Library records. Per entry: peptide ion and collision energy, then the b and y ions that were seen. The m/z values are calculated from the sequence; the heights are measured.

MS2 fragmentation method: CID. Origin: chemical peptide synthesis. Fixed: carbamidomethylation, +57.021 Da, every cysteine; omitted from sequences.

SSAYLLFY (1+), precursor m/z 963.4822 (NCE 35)
329.150=2 = y2
409.172=3 = b4
442.234=2 = y3
522.256=15 = b5
555.318=5 = y4
635.340=62 = b6
718.381=5 = y5
782.408=100 = b7
789.418=2 = y6

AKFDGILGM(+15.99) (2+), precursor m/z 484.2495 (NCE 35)
166.053=17 = y1
200.139=7 = b2
223.075=41 = y2
336.159=88 = y3
347.208=3 = b3
449.243=5 = y4
462.235=21 = b4
506.264=14 = y5
519.256=3 = b5
621.291=5 = y6
632.340=100 = b6
745.424=59 = b7
768.360=19 = y7
802.446=15 = b8

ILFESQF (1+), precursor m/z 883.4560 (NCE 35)
294.145=4 = y2
374.244=6 = b3
381.177=9 = y3
503.286=22 = b4
510.219=6 = y4
590.318=16 = b5
657.288=35 = y5
718.377=100 = b6
770.372=2 = y6

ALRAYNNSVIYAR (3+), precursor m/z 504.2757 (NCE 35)
175.119=3 = y1
185.128=1 = b2
246.156=4 = y2
261.655=11 = y4²⁺
288.169=2 = b5²⁺
311.190=6 = y5²⁺
341.230=2 = b3
345.190=3 = b6²⁺
354.706=2 = y6²⁺
402.212=5 = b7²⁺
409.219=27 = y3
411.727=3 = y7²⁺
412.267=2 = b4
445.728=40 = b8²⁺
468.749=5 = y8²⁺
495.262=46 = b9²⁺
522.303=100 = y4
550.280=2 = y9²⁺
551.804=16 = b10²⁺
575.330=2 = b5
621.372=34 = y5
633.336=4 = b11²⁺
663.849=2 = y11²⁺
668.854=2 = b12²⁺
689.373=3 = b6
708.404=6 = y6
803.416=4 = b7
890.448=6 = b8
989.516=6 = b9

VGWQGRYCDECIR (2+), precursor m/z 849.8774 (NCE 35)
288.203=2 = y2
343.176=1 = b3
448.234=14 = y3
471.235=1 = b4
528.257=1 = b5
561.743=2 = b9²⁺
577.276=91 = y4
586.253=2 = y8²⁺
614.763=2 = y9²⁺
626.264=3 = b10²⁺
678.793=2 = y10²⁺
684.358=7 = b6
692.303=5 = y5
706.280=2 = b11²⁺
762.822=2 = b12²⁺
771.832=3 = y11²⁺
800.343=2 = y12²⁺
1007.452=2 = b8
1015.397=11 = y7
1122.479=100 = b9
1251.521=9 = b10
1411.552=3 = b11
1524.636=7 = b12
1542.658=1 = y11

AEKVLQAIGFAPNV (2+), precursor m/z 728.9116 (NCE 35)
232.129=2 = y2
329.182=60 = y3
370.719=2 = b7²⁺
400.219=31 = y4
428.250=4 = b4
455.771=3 = b9²⁺
529.306=3 = b10²⁺
541.334=14 = b5
547.287=9 = y5
564.824=5 = b11²⁺
604.309=58 = y6
613.351=9 = b12²⁺
628.872=7 = y12²⁺
669.393=19 = b6
670.372=14 = b13²⁺
693.393=9 = y13²⁺
717.393=15 = y7
740.430=8 = b7
788.430=14 = y8
853.514=100 = b8
910.536=11 = b9
916.489=14 = y9
1029.573=7 = y10
1057.604=52 = b10
1128.641=58 = y11

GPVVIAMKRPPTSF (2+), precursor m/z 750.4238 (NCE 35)
254.150=8 = b3
353.218=11 = b4
354.166=1 = y3
416.737=2 = y7²⁺
451.219=5 = y4
466.302=11 = b5
482.258=2 = y8²⁺
517.776=7 = y9²⁺
537.340=15 = b6
548.271=98 = y5
573.844=3 = b11²⁺
574.318=20 = y10²⁺
623.852=23 = y11²⁺
624.368=18 = b12²⁺
667.884=6 = b13²⁺
668.380=29 = b7
673.387=3 = y12²⁺
704.373=63 = y6
721.913=5 = y13²⁺
796.475=5 = b8
832.468=45 = y7
952.576=100 = b9
963.508=50 = y8
1034.545=76 = y9
1049.629=1 = b10
1147.629=39 = y10
1246.698=7 = y11
1247.729=4 = b12
1345.766=3 = y12

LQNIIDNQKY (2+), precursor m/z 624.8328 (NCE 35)
182.081=3 = y1
242.150=3 = b2
310.176=29 = y2
356.193=9 = b3
438.235=13 = y3
469.277=1 = b4
534.296=100 = b9²⁺
552.278=8 = y4
811.431=44 = b7
893.473=12 = y7
939.489=71 = b8
1067.584=8 = b9

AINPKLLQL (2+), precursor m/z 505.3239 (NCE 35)
185.128=23 = b2
260.160=8 = y2
299.171=25 = b3
356.242=1 = y6²⁺
373.245=2 = y3
396.224=2 = b4
413.263=52 = y7²⁺
439.777=100 = b8²⁺
469.805=3 = y8²⁺
486.329=2 = y4
614.424=1 = y5
637.403=4 = b6
711.476=46 = y6
750.487=24 = b7
825.519=58 = y7
878.546=31 = b8

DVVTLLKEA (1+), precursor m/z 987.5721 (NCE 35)
314.171=2 = b3
347.193=6 = y3
415.219=7 = b4
460.277=9 = y4
528.303=17 = b5
573.361=5 = y5
641.387=36 = b6
674.408=7 = y6
769.482=5 = b7
773.477=3 = y7
872.545=6 = y8
898.524=100 = b8